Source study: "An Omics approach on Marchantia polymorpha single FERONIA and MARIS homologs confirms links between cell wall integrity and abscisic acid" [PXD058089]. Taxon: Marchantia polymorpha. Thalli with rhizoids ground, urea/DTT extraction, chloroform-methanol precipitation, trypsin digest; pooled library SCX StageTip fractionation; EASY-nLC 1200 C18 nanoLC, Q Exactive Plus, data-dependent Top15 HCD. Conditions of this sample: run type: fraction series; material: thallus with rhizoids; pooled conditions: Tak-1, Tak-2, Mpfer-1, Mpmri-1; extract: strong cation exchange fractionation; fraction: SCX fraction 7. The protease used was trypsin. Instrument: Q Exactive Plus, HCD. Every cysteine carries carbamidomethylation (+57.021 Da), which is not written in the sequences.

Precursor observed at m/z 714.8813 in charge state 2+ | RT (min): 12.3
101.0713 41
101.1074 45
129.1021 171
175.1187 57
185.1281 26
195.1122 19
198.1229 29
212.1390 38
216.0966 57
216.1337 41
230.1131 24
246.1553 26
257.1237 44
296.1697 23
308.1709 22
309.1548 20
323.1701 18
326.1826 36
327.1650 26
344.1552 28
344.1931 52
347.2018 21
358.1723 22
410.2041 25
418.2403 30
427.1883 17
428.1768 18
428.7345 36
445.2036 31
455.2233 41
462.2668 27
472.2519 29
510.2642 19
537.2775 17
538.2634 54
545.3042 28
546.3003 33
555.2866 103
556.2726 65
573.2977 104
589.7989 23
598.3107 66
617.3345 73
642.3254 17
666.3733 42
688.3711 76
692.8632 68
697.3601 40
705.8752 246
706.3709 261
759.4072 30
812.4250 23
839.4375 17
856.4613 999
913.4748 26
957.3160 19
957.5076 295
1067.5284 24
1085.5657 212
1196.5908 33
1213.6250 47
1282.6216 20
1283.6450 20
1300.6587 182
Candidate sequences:
#1 KSQQTPAAAQATAR | 99%
Calculated monoisotopic mass: 1427.7481 Da
Intensity explained: 82%
Backbone bonds with an ion: 13 of 13
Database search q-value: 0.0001
Assignments:
* 175.1187 = y1
* 246.1553 = y2
* 347.2018 = y3
* 418.2403 = y4
* 546.3003 = y5
* 617.3345 = y6
* 688.3711 = y7
* 759.4072 = y8
* 856.4613 = y9
* 428.7345 = y9²⁺
* 957.5076 = y10
* 1085.5657 = y11
* 1213.6250 = y12
* 1300.6587 = y13
* 216.1337 = b2
* 344.1931 = b3
* 472.2519 = b4
* 573.2977 = b5
* 812.4250 = b8
* 839.4375 = y9-NH3
* 1196.5908 = y12-NH3
* 598.3107 = y12-H2O²⁺
* 642.3254 = y13-NH3²⁺
* 198.1229 = b2-H2O
* 326.1826 = b3-H2O
* 327.1650 = b3-NH3
* 455.2233 = b4-NH3
* 555.2866 = b5-H2O
* 556.2726 = b5-NH3
* 101.1074 = a1
* 545.3042 = a5
* 705.8752 = parent-H2O²⁺
* 706.3709 = parent-NH3²⁺
* 216.0966 = internal SQ
* 230.1131 = internal QT
* 257.1237 = internal QQ
* 344.1552 = internal SQQ
* 358.1723 = internal QQT
* 445.2036 = internal SQQT
* 510.2642 = internal PAAAQA
* 101.0713 = imm Q